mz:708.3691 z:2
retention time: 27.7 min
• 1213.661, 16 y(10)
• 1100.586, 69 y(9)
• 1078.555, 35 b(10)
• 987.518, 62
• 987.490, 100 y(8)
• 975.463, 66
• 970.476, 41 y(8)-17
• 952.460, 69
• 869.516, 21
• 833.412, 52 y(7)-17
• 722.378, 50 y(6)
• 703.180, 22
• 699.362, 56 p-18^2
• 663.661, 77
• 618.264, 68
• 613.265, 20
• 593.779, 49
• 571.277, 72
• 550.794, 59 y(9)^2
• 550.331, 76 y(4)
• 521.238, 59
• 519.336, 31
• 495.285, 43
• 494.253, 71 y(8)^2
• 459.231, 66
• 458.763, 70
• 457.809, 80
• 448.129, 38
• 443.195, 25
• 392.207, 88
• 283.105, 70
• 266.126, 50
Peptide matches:
  DSLIHQGDLVYR - 0.99
Modified residues: none; Calculated mass: 1414.7205 Da; Explained intensity: 35%; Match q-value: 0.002; Taxon: Chlamydomonas reinhardtii

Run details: organism=Chlamydomonas reinhardtii. Experimental condition: material: purified mitochondria; extract: immunoprecipitation eluate. Digestion protease: trypsin. Spectrometer: Q Exactive.